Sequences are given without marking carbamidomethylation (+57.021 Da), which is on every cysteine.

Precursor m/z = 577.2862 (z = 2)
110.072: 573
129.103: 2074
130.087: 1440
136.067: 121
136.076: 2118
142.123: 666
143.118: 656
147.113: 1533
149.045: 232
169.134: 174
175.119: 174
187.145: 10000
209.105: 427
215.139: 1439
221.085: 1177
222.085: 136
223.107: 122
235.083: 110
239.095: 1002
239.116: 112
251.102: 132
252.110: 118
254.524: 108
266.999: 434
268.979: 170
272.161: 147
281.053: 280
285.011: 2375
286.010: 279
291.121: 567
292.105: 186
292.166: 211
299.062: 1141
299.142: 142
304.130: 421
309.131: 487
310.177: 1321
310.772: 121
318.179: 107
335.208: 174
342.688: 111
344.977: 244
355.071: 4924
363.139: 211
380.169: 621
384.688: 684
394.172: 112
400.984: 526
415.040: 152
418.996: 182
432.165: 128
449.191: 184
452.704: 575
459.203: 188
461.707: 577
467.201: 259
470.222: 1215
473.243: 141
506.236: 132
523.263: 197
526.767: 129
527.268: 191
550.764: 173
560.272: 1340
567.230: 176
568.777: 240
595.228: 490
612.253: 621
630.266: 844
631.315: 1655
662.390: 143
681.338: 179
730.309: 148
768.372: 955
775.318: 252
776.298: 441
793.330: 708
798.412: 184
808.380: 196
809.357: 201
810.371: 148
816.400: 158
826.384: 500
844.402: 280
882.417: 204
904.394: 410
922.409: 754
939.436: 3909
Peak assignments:
y_1 +K	147.113
y_2 +Y	310.177
y_3 +Y	473.243
y_4 +S	560.272
y_5 +A	631.315
y_6 +H	768.372
y_6 2+	384.688
y_7 +N	882.417
y_8 +G	939.436
y_8 2+	470.222
y_9 2+ +I	526.767
b_2 +TI	215.139
b_3 +G	272.161
b_5 +NH	523.263
b_7 +AS	681.338
b_8 +Y	844.402
y_1-H2O	129.103
y_1-NH3	130.087
y_2-H2O	292.166
y_8-NH3	922.409
y_8-NH3 2+	461.707
b_5-NH3	506.236
b_8-H2O	826.384
a_2	187.145
a_8	816.400
prec-NH3 2+	568.777
internal HA	209.105
internal SY-CO	223.107
internal SY	251.102
internal NH	252.110
internal GNH	309.131
internal GNHA	380.169
internal HASY	459.203
immonium H	110.072
immonium Y	136.076
Candidates:
- TIGNHASYYK, very high, 99%
Modifications: none | Chemical formula: C52H76N14O16 | Monoisotopic mass: 1152.5564 Da | Error: +1.3 ppm | Intensity explained: 60% | Source protein: 26S proteasome non-ATPase regulatory subunit 13 (PSMD13, Q9UNM6) | Residues: 165-174 | Protein's organism: Homo sapiens | Order not fixed by the main ion series: none

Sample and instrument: The sample analysed here came from Homo sapiens. The spectra were recorded with HCD fragmentation.